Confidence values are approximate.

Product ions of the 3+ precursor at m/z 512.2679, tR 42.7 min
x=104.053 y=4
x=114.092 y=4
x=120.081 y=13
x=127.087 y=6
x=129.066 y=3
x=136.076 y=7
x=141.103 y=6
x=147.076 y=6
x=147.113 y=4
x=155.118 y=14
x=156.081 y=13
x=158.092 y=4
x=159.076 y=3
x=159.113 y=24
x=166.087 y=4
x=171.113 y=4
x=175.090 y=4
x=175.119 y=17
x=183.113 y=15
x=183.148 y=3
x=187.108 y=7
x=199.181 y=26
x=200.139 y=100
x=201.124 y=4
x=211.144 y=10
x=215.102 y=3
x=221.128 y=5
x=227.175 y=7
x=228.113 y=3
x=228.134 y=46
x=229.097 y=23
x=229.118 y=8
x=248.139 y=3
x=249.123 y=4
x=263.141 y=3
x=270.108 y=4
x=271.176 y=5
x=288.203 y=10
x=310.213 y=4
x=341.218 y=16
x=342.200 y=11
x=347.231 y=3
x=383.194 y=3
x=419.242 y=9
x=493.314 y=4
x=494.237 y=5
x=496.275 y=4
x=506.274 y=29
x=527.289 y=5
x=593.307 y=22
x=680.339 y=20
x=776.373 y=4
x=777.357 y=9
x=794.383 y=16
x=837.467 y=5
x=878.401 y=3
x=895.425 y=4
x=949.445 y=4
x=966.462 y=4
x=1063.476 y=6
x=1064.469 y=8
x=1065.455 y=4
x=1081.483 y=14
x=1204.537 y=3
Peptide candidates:
1. NIIIDATNSSSMLR - 99%
Chemical formula: C63H111N19O23S
Matched intensity: 63%
Bonds covered: 12 of 13
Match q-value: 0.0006
Neutral mass: 1533.782 Da
Order not fixed by the main ion series: N1-I2
Peak labels: y1 175.119; y2 288.203; y3 419.242; y4 506.274; y5 593.307; y6 680.339; y7 794.383; y8 895.425; y9 966.462; y10 1081.483; b2 228.134; b3 341.218; y1-NH3 158.092; y2-NH3 271.176; y7-H2O 776.373; y7-NH3 777.357; y8-NH3 878.401; y9-NH3 949.445; y10-H2O 1063.476; y10-NH3 1064.469; a2 200.139; internal II-CO 199.181; internal ID-CO 201.124; internal II 227.175; internal ID 229.118; internal IID 342.200; imm. M 104.053

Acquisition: Protein digestion was performed with trypsin. Spectra were recorded on Q Exactive HF using HCD fragmentation.